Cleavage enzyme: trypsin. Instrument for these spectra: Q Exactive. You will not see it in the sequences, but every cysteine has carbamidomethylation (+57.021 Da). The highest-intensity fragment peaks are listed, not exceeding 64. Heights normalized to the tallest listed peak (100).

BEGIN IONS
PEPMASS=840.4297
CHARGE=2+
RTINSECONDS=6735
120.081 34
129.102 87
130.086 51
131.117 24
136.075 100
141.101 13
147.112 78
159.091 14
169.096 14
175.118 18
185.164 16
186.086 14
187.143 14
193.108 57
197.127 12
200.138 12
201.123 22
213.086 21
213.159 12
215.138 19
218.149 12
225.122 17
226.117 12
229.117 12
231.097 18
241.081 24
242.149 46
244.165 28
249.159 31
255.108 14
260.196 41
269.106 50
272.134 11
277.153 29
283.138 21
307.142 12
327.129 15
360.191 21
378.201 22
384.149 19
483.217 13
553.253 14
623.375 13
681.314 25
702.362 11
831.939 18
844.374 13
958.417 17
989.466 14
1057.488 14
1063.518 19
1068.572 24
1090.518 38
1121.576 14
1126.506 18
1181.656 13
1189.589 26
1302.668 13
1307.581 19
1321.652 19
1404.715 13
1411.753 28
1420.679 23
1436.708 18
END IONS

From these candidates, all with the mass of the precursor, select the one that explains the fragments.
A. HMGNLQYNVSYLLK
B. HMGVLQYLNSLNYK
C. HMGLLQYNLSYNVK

Select A (HMGNLQYNVSYLLK). Number of matched b and y ions: 11 for A, 3 for B and 3 for C.

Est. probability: 0.99
Labelled peaks:
147.112: y1
260.196: y2
623.375: y5
1411.753: y12
269.106: b2
553.253: b5
681.314: b6
844.374: b7
958.417: b8
1057.488: b9
1307.581: b11
129.102: y1-H2O
130.086: y1-NH3
1126.506: b10-H2O
136.075: immonium Y